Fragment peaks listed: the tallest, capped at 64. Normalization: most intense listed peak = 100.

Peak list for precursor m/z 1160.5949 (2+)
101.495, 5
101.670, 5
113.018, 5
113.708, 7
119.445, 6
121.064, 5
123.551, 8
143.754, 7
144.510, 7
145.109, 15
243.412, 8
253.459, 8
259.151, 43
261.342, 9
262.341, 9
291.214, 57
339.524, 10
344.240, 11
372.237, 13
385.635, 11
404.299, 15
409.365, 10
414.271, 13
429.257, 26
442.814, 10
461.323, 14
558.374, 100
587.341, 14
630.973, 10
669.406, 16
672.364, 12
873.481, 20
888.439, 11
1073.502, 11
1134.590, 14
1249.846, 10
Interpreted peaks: 291.214 = y1 +K(+144.10), 404.299 = y2 +I, 461.323 = y3 +G, 558.374 = y4 +P, 873.481 = y7 +GEE, 1134.590 = y10 +GGF, 259.151 = b1 +(+144.10)-N, 372.237 = b2 +I, 429.257 = b3 +G, 672.364 = b5 +WG, 888.439 = b7 +TD, 1073.502 = b9 +QG, 669.406 = y5-H2O, 344.240 = a2, 145.109 = whole tag
Suggested sequence: (+144.10)-NIGWGTDQGIGGFGEEPGIK(+144.10)
How sure: very high, 99%
Mods: an iTRAQ 4-plex tag on the N-terminus and an iTRAQ 4-plex tag on K20
Elemental formula: C98[13C]6H158N26[15N]2O32
Theoretical neutral mass: 2319.1739 Da
Share of listed intensity explained: 68%
Bond coverage: 12 of 19
Source protein: Immediate early response 3-interacting protein 1 (Ier3ip1, Q9CR20)
Residues: 30-49
Organism: Mus musculus

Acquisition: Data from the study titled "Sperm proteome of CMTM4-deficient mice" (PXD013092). The sample derives from Mus musculus. Proteolytic enzyme: trypsin. Instrument | Q Exactive.